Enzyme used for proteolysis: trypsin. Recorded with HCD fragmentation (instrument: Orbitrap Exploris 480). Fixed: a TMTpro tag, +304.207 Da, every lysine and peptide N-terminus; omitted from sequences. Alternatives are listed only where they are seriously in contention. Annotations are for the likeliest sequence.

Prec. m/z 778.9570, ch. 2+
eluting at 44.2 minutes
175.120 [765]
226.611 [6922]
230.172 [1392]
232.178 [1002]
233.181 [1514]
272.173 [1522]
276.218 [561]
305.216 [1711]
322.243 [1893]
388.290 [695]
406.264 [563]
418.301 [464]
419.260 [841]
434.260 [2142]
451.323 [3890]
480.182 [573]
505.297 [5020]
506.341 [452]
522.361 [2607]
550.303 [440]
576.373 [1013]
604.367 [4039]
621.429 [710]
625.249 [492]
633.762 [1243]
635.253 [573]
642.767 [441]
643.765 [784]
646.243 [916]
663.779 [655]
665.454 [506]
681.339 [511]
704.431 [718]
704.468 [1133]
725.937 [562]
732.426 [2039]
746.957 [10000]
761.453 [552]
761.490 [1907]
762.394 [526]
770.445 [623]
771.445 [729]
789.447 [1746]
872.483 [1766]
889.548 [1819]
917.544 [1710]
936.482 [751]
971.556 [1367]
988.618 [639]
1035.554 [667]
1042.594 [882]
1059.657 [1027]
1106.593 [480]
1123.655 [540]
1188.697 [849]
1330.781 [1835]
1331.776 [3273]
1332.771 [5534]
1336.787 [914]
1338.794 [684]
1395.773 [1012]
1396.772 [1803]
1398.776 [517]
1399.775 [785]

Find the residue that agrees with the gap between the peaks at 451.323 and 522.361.
Difference 71.038, in line with alanine (A) (residue mass 71.037).

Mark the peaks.
451.323 y_1 | 522.361 y_2 | 621.429 y_3 | 1123.655 y_8 | 434.260 b_1 | 505.297 b_2 | 604.367 b_3 | 732.426 b_4 | 789.447 b_5 | 936.482 b_6 | 1035.554 b_7 | 1106.593 b_8 | 704.468 y_4-CH4SO | 761.490 y_5-CH4SO | 889.548 y_6-CH4SO | 988.618 y_7-CH4SO | 1059.657 y_8-CH4SO | 771.445 b_5-H2O | 872.483 b_6-CH4SO | 971.556 b_7-CH4SO | 1042.594 b_8-CH4SO | 406.264 a_1 | 576.373 a_3 | 704.431 a_4 | 761.453 a_5 | 746.957 parent-CH4SO²⁺ | 770.445 parent-NH3²⁺ | 305.216 cleaved tag

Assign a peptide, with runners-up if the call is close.
  EAVQGM[+15.9949]VAK, secure, 99%

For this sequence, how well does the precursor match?
+6.8 ppm, based on a calculated m/z of 778.9517.